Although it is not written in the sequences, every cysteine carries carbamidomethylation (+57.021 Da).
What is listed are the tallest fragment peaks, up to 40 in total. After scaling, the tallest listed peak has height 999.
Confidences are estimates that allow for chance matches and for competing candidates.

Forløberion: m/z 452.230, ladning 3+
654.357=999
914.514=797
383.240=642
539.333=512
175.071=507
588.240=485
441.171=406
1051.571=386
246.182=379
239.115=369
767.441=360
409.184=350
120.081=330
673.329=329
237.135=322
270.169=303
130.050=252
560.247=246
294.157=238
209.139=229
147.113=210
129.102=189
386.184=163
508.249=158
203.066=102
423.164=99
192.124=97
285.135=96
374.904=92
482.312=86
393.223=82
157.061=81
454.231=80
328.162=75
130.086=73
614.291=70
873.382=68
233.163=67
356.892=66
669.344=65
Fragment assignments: [(147.113, "y1"), (246.182, "y2"), (383.240, "y3"), (192.124, "y3(2+)"), (482.312, "y4"), (539.333, "y5"), (270.169, "y5(2+)"), (654.357, "y6"), (767.441, "y7"), (914.514, "y8"), (1051.571, "y9"), (203.066, "b2"), (441.171, "b4"), (588.240, "b5"), (873.382, "b8"), (129.102, "y1-H2O"), (130.086, "y1-NH3"), (423.164, "b4-H2O"), (175.071, "a2"), (560.247, "a5"), (209.139, "internal VH-CO"), (237.135, "internal VH"), (239.115, "internal TH"), (285.135, "internal HF"), (294.157, "internal GVH"), (386.184, "internal THF"), (393.223, "internal GVHV"), (409.184, "internal DGVH"), (120.081, "F immonium")]
Ranked matches: {"DSTHFIDGVHVK": "99%"}
Modified residues: none | Molecular formula: C60H91N17O19 | Calculated monoisotopic mass: 1353.6677 Da | Matched intensity: 87% | Observed mass: 1353.668 Da

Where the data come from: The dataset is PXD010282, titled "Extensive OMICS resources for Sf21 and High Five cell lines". Species in the dataset: Spodoptera frugiperda and Trichoplusia ni. Experimental condition: strain: High Five; material: cells; extract: tryptic peptides, high pH reversed-phase prefractionated; method: MaxQuant Andromeda peak list, HCD FTMS. The peptides come from proteins digested with trypsin. Peaks come from MaxQuant's processed lists, in which most multiply charged fragments are given as 1+.